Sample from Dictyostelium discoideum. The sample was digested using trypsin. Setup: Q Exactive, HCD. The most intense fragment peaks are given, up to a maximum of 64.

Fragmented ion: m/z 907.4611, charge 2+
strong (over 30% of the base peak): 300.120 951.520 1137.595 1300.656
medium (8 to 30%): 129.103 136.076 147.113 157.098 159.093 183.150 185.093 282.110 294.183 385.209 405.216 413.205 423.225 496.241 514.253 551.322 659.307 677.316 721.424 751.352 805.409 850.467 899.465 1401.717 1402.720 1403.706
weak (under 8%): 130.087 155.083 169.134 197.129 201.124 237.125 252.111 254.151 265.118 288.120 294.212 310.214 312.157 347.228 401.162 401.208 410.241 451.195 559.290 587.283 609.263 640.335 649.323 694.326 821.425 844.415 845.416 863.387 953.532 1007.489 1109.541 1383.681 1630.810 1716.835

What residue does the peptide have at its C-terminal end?
K, lysine.

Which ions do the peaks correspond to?
- y1, 147.113
- y2, 294.183
- y3, 423.225
- y4, 551.322
- y6, 721.424
- y7, 850.467
- y8, 951.520
- y9, 1137.595
- y10, 1300.656
- y11, 1401.717
- y14, 1716.835
- b2, 185.093
- b3, 300.120
- b4, 413.205
- b5, 514.253
- b6, 677.316
- b7, 863.387
- y1-H2O, 129.103
- y1-NH3, 130.087
- y3-H2O, 405.216
- y11-H2O, 1383.681
- b3-H2O, 282.110
- b5-H2O, 496.241
- b6-H2O, 659.307
- a2, 157.098
- a4, 385.209
- a6, 649.323
- int(TY-CO), 237.125
- int(TY), 265.118
- int(TEG), 288.120
- imm(Y), 136.076
- imm(W), 159.093
- y11 isotope, 1402.720

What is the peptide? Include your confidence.
PSDLTYWTEGLKEFK (99%)

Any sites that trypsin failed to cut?
Number missed: 1, directly after K12.

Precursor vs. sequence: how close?
Using the theoretical m/z of 907.4540, one obtains an error of +7.8 ppm.

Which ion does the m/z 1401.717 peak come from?
Assignment for m/z 1401.717: y11, i.e. the last 11 residues (TYWTEGLKEFK), charge 1+.

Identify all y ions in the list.
y1, y2, y3, y4, y6, y7, y8, y9, y10, y11 and y14.